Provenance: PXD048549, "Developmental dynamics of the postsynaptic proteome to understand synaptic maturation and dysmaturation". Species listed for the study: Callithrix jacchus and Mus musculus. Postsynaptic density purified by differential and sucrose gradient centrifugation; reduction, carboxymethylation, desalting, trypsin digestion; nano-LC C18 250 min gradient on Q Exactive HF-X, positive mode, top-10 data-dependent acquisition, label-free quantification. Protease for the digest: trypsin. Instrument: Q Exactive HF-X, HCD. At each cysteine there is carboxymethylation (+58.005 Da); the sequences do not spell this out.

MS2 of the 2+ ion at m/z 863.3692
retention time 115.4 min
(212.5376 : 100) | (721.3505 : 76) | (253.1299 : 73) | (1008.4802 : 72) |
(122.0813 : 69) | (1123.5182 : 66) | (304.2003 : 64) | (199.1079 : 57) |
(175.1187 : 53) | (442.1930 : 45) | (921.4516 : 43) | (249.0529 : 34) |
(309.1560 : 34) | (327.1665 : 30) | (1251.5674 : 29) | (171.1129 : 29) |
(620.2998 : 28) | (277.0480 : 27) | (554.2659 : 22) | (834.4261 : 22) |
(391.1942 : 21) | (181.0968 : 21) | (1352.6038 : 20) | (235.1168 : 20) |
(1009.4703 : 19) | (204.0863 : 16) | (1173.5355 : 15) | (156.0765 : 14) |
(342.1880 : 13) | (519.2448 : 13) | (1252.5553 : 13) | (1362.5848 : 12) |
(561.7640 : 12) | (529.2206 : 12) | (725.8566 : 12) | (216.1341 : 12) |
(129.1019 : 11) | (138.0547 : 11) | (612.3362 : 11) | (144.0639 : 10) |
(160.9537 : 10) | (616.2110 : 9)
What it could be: {"DCPTQDSSITTQTDR": "confident"}
Chemical formula: C66H108N20O32S | Monoisotopic mass: 1724.7159 Da | Error: +4.6 ppm | Explained intensity: 49% | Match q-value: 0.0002 | Organism: Callithrix jacchus | Observed mass: 1724.724 Da | Order not fixed by the main ion series: D1-C2, T13-D14
Annotation: y1 175.1187 | a2 249.0529 | b2 277.0480 | int. PTQ-H2O 309.1560 | int. PTQ 327.1665 | y3 391.1942 | int. PTQD 442.1930 | y4 519.2448 | int. PTQDS 529.2206 | y5 620.2998 | y6 721.3505 | y7 834.4261 | y8 921.4516 | y9 1008.4802 | y10 1123.5182 | y11 1251.5674 | y12 1352.6038